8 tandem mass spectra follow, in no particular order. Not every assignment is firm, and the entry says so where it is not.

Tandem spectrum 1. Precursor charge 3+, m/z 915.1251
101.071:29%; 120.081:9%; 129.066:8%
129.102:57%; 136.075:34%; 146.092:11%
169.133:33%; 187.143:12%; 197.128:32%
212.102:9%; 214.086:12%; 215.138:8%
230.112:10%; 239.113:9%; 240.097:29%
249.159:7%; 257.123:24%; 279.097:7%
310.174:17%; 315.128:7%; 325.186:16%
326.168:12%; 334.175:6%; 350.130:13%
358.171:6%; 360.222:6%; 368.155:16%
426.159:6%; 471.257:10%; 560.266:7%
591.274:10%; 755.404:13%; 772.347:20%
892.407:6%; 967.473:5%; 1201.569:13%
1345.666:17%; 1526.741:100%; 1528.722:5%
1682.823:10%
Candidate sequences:
* LTQQQADYIGVPVEGPFKPDSYKY [probable, 90%]
Explained intensity: 64%
Peak annotations:
imm(Q): 101.071
imm(F): 120.081
imm(Y): 136.075
a2+: 187.143
b2-H2O+: 197.128
TQ-H2O internal: 212.102
b2+: 215.138
TQ internal: 230.112
QQ internal: 257.123
DY internal: 279.097
y2+: 310.174
QAD internal: 315.128
b3-H2O+: 325.186
b3-NH3+: 326.168
YIG internal: 334.175
ADY internal: 350.130
TQQ internal: 358.171
b4+: 471.257
y4+: 560.266
PDSYK internal: 591.274
y6+: 772.347
y10+: 1201.569
y13+: 1526.741
y15+: 1682.823

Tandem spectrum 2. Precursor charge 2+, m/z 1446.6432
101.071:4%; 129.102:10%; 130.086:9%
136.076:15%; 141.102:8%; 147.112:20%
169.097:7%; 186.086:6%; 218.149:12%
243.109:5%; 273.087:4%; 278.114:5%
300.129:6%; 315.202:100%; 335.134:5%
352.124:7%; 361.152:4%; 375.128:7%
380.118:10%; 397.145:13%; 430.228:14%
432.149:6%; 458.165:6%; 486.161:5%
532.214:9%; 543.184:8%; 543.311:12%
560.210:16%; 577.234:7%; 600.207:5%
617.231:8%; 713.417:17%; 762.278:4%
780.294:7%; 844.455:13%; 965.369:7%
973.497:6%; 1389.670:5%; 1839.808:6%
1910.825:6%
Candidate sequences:
* GGQGNYGYNAATGEYGDMLEMGILDPAK [probable, 90%]
Explained intensity: 80%
Peak annotations:
imm(Q): 101.071
y1-H2O+: 129.102
y1-NH3+: 130.086
imm(Y): 136.076
PA-CO internal: 141.102
y1+: 147.112
PA internal: 169.097
GQ internal: 186.086
y2+: 218.149
b3+: 243.109
NY internal: 278.114
b4+: 300.129
y3+: 315.202
GNY internal: 335.134
b5-NH3+: 397.145
y4+: 430.228
y5+: 543.311
b6-NH3+: 560.210
b6+: 577.234
b7-NH3+: 617.231
y7+: 713.417
b8-NH3+: 780.294
y8+: 844.455
b10-NH3+: 965.369
y9+: 973.497
y13+: 1389.670

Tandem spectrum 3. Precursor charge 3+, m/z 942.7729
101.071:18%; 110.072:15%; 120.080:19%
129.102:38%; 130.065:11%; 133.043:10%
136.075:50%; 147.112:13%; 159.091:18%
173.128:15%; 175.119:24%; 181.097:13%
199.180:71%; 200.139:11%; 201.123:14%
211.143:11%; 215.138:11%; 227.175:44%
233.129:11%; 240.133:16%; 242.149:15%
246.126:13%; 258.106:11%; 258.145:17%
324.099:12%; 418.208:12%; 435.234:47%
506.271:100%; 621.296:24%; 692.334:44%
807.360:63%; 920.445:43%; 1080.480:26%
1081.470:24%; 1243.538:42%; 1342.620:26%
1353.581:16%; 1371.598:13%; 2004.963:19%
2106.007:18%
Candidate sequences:
* LLENGDKWEQEIQYC[Carbamidomethyl]LDADAPYR [secure, 99%]
Explained intensity: 72% | Source protein: 4Fe-4S ferredoxin-type domain-containing protein (DASC09_036420, A0AAV5QP03)
Peak annotations:
imm(Q): 101.071
imm(C(cam)): 133.043
imm(Y): 136.075
imm(W): 159.091
y1+: 175.119
a2+: 199.180
b2+: 227.175
IQ internal: 242.149
EQ internal: 258.106
YC[Carbamidomethyl] internal: 324.099
y3-NH3+: 418.208
y3+: 435.234
y4+: 506.271
y5+: 621.296
y6+: 692.334
y7+: 807.360
y8+: 920.445
y9+: 1080.480
y10+: 1243.538
b11+: 1342.620
y11-H2O+: 1353.581
y11+: 1371.598

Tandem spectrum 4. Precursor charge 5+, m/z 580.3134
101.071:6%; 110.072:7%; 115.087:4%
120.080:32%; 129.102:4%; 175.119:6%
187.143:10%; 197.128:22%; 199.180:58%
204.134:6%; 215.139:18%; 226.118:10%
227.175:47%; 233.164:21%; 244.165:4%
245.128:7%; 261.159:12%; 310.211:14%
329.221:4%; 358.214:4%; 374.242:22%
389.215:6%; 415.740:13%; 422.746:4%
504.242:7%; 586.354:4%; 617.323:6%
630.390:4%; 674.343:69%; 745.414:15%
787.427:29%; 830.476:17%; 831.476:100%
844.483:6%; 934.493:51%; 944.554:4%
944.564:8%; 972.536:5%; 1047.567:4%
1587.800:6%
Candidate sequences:
* ISSQHVANWLAHGVVTPQQVDDVLKR [uncertain, 60%]
Peak annotations:
imm(Q): 101.071
imm(H): 110.072
y1+: 175.119
y7++: 422.746
y5+: 630.390
y6+: 745.414
y7+: 844.483
y8+: 972.536

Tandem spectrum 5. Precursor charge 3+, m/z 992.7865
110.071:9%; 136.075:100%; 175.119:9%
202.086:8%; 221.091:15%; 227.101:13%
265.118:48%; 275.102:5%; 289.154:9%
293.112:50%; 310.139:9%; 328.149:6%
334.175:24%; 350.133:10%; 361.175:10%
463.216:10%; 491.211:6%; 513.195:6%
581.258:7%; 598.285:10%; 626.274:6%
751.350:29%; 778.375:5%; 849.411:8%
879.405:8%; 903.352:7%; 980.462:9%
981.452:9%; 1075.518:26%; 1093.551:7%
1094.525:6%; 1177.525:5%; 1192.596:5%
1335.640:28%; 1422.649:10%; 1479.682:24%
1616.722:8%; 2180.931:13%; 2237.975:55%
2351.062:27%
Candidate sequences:
* YEYGLLGGSAYDAHGSPYPEATQTLC[Carbamidomethyl]R [secure, 98%]
Explained intensity: 79%
Peak annotations:
imm(H): 110.071
imm(Y): 136.075
y1+: 175.119
YG internal: 221.091
PE internal: 227.101
a2+: 265.118
b2-H2O+: 275.102
b2+: 293.112
YGL internal: 334.175
EYG internal: 350.133
EYGL internal: 463.216
b4+: 513.195
a5+: 598.285
b5+: 626.274
y6+: 778.375
y7+: 849.411
y9+: 1075.518
y11+: 1335.640
y12+: 1422.649
y13+: 1479.682
y14+: 1616.722
y20+: 2180.931
y21+: 2237.975
y22+: 2351.062

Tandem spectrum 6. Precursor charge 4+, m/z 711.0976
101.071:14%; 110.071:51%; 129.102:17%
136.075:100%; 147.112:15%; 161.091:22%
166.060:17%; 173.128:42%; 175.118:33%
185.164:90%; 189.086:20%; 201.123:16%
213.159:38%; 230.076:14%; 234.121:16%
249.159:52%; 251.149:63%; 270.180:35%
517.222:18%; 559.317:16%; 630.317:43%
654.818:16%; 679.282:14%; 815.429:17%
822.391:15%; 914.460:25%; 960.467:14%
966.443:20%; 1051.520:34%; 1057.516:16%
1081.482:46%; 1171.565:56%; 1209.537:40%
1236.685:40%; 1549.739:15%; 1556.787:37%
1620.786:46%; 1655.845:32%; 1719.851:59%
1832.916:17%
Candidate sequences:
* TSDNVYNQSLVATM[Oxidation]IHHNGLPQTER [probable, 90%]
Explained intensity: 69%
Peak annotations:
imm(Q): 101.071
imm(H): 110.071
imm(Y): 136.075
a2+: 161.091
SL-CO internal: 173.128
y1+: 175.118
LV-CO internal: 185.164
b2+: 189.086
SL internal: 201.123
LV internal: 213.159
DN internal: 230.076
IH internal: 251.149
b5+: 517.222
y5+: 630.317
y8+: 914.460
y9+: 1051.520
y10-NH3+: 1171.565
y13+: 1549.739
y14-CH4SO+: 1556.787
y14+: 1620.786
y15-CH4SO+: 1655.845
y15+: 1719.851
y16+: 1832.916

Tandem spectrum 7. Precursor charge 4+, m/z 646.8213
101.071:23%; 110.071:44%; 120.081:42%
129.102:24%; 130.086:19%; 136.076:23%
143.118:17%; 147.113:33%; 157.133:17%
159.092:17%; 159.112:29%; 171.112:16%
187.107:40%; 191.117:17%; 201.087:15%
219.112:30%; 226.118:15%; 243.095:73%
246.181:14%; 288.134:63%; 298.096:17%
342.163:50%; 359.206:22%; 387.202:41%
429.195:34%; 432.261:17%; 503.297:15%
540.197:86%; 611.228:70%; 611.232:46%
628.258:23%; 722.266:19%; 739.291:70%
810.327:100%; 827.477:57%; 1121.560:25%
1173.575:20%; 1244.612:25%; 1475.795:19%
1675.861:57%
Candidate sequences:
* HC[Carbamidomethyl]QNAQAVAEFLNHHPQVAWVK [secure, 99%]
Explained intensity: 57%
Peak annotations:
imm(Q): 101.071
imm(H): 110.071
imm(F): 120.081
y1-H2O+: 129.102
y1-NH3+: 130.086
AV-CO internal: 143.118
y1+: 147.113
imm(W): 159.092
AV internal: 171.112
AE internal: 201.087
PQ internal: 226.118
y2+: 246.181
b2+: 298.096
y3+: 432.261
y4+: 503.297
b4+: 540.197
b5+: 611.232
b6-NH3+: 722.266
b6+: 739.291
b7+: 810.327
y7+: 827.477
y12+: 1475.795
y14+: 1675.861

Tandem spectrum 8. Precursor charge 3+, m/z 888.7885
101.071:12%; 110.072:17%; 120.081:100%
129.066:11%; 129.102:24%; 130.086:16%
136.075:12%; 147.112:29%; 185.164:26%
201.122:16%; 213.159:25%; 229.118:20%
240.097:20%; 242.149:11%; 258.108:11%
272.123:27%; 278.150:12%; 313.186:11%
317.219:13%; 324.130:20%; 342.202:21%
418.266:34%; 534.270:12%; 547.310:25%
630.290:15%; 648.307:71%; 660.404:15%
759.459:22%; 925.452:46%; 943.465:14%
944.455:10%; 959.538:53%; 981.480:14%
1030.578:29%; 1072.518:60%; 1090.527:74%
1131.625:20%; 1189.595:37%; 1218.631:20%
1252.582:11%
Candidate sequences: unidentified

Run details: Cleavage enzyme: trypsin. Instrument = Q Exactive. These are deconvoluted peaks, so an ion of higher charge, the precursor included, can appear at its 1+ m/z.